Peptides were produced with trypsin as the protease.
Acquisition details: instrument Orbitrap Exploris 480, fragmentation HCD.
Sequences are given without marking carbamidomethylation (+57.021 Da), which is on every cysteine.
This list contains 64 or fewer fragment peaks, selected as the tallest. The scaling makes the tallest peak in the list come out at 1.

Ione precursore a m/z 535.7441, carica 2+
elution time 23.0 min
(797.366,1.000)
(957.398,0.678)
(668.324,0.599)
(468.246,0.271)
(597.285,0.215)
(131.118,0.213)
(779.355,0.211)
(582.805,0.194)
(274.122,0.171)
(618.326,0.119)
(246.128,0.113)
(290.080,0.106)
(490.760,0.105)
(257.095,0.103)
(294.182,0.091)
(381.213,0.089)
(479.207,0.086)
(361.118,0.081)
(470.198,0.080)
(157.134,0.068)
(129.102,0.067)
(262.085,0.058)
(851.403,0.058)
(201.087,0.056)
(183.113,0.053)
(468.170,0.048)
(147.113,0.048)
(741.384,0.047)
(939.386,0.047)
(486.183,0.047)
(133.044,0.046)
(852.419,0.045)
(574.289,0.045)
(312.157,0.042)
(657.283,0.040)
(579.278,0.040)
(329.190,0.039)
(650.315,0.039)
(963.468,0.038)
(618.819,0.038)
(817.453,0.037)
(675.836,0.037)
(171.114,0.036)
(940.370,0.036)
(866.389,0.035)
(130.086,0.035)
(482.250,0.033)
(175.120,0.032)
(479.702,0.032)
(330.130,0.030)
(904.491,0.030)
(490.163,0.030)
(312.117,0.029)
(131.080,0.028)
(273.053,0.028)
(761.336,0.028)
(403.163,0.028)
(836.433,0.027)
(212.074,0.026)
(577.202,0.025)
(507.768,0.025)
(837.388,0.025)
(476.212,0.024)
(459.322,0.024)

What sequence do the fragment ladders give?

Precursor at m/z 535.7441 and 2+, hence neutral mass 1069.474 Da.

Start at 19.018 (water plus a proton) and follow the y series from the C-terminus:
y1 147.113: +128.095 = K
y2 294.182: +147.069 = F
y3 381.213: +87.031 = S
y4 468.246: +87.033 = S
y5 597.285: +129.039 = E
y6 668.324: +71.039 = A
y7 797.366: +129.042 = E
y8 957.398: +160.032 = C(+57.02)
Gap from the last y ion to MH+: 113.08 = L/I

b series, reading in from the N-terminus, initial value a proton (1.007):
b2 274.122: +273.115 = maybe C(+57.02) + L/I, or S + W; order not shown
b3 403.163: +129.041 = E

Match = LCEAESSFK, mass (calc.) = 1069.475 Da. These steps cannot tell L from I.

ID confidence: 99%
Marked peaks:
- y1-H2O, 129.102
- y1-NH3, 130.086
- Imm-C(cam), 133.044
- y1, 147.113
- int. EA, 201.087
- a2, 246.128
- int. CE-CO, 262.085
- b2, 274.122
- int. CE, 290.080
- y2, 294.182
- int. EAE-H2O, 312.117
- int. EAE, 330.130
- int. CEA, 361.118
- y3, 381.213
- b3, 403.163
- y4, 468.246
- y8-H2O²⁺, 470.198
- y8²⁺, 479.207
- int. CEAE, 490.163
- y5-H2O, 579.278
- y5, 597.285
- y6-H2O, 650.315
- y6, 668.324
- y7-H2O, 779.355
- y7, 797.366
- y8-H2O, 939.386
- y8-NH3, 940.370
- y8, 957.398